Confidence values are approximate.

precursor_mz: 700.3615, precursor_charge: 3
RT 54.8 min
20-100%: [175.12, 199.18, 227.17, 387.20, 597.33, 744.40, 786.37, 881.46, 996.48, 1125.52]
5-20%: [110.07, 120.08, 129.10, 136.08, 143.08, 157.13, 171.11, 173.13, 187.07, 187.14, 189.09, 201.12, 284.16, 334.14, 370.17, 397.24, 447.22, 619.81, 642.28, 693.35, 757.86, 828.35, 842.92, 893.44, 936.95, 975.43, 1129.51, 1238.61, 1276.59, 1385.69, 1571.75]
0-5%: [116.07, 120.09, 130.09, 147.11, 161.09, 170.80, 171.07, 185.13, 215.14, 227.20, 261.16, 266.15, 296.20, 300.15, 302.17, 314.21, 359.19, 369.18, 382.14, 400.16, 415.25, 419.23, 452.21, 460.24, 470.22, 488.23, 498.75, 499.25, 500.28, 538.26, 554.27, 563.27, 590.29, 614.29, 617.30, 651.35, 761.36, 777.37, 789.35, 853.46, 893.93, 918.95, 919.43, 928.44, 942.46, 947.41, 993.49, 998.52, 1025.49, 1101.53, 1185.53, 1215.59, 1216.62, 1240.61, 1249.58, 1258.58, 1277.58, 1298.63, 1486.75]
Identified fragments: 175.12 -> y1, 387.20 -> y3, 500.28 -> y4, 597.33 -> y5, 744.40 -> y6, 881.46 -> y7, 996.48 -> y8, 498.75 -> y8++, 1125.52 -> y9, 563.27 -> y9++, 1238.61 -> y10, 619.81 -> y10++, 1385.69 -> y11, 693.35 -> y11++, 757.86 -> y12++, 1571.75 -> y13, 786.37 -> y13++, 842.92 -> y14++, 893.44 -> y15++, 936.95 -> y16++, 993.49 -> y17++, 227.17 -> b2, 314.21 -> b3, 415.25 -> b4, 369.18 -> y3-H2O, 370.17 -> y3-NH3, 777.37 -> y13-H2O++, 928.44 -> y16-NH3++, 296.20 -> b3-H2O, 397.24 -> b4-H2O, 199.18 -> a2, 161.09 -> int ST-CO, 171.07 -> int ST-H2O, 171.11 -> int LG, 173.13 -> int LS-CO, 187.07 -> int GE, 187.14 -> int TL-CO, 189.09 -> int ST, 201.12 -> int LS, 215.14 -> int TL, 261.16 -> int FL, 284.16 -> int LST-H2O, 302.17 -> int LST, 334.14 -> int GEF, 359.19 -> int STLG, 400.16 -> int DHF, 447.22 -> int LGEF, 110.07 -> immonium H, 120.08 -> immonium F, 499.25 -> y8++ 13C
ID: LLSTLGEFLEDHFPLPDR [99%]
Modified residues: none
Calculated monoisotopic mass: 2098.0735 Da
Cleavages seen: 16 of 17
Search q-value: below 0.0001
Protein match: Centromere protein K (CENPK, Q9BS16)
Organism: Homo sapiens

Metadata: The sample originates from Homo sapiens. Recorded for this sample: strain: A549; material: cell lysate immunoprecipitate; extract: anti-FLAG immunoprecipitation. For digestion, trypsin was used. Peptides were fragmented with HCD and the spectra were recorded on Orbitrap Exploris 480.